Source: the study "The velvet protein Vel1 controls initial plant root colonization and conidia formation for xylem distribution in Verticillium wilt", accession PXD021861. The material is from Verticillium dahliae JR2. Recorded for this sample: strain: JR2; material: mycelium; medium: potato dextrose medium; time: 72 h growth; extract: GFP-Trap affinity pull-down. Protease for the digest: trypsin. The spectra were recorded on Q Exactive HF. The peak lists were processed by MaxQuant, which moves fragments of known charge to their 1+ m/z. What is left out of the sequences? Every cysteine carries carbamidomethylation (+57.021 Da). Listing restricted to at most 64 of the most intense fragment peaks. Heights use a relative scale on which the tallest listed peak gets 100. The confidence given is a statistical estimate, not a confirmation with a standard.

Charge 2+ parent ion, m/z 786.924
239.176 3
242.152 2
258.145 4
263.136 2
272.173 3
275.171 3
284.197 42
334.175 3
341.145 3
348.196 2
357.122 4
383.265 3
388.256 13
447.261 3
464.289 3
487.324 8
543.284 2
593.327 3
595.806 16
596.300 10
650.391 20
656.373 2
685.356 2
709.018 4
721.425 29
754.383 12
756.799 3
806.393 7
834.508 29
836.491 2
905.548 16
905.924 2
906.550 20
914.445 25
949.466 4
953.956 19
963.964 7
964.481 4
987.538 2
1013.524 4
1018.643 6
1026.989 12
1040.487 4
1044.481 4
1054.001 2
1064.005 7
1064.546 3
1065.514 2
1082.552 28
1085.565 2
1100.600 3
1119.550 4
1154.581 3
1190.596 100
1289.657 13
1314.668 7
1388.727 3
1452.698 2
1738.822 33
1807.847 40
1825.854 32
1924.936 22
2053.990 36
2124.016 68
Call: AIVVPEEEIEGFIK
Probability correct: 90%
Modifications: none; Elemental formula: C73H117N15O23; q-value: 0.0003
Fragment ions: 284.197 -> b3+, 383.265 -> b4+, 447.261 -> y4-NH3+, 464.289 -> y4+, 593.327 -> y5+, 595.806 -> y10++, 964.481 -> y8+, 1190.596 -> y10+, 1289.657 -> y11+, 1388.727 -> y12+